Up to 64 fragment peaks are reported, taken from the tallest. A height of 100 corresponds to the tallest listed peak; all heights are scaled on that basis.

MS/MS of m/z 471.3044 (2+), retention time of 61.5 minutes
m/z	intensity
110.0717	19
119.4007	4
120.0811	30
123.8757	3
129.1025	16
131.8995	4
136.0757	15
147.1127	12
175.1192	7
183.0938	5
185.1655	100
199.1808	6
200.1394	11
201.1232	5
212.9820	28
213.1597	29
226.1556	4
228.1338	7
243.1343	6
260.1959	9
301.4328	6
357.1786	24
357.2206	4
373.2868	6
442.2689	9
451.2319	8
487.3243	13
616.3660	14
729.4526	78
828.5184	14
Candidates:
1) LVLENLIK [high, 99%]
Modifications: none
Formula: C44H80N10O12
Calculated mass: 940.5957 Da
Order not shown by the fragments: N5-L6
Fragment ions:
- y(1)-18, 129.1025
- y(1), 147.1127
- a(2), 185.1655
- int NL-28, 200.1394
- b(2), 213.1597
- int NL, 228.1338
- int LE, 243.1343
- y(2), 260.1959
- int LEN, 357.1786
- y(4), 487.3243
- y(5), 616.3660
- y(6), 729.4526
- y(7), 828.5184

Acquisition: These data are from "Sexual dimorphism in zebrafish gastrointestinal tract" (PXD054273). Source species: Danio rerio. Experimental condition: material: gastrointestinal tract. The digesting enzyme was trypsin. Acquisition details: instrument Q Exactive HF, fragmentation HCD.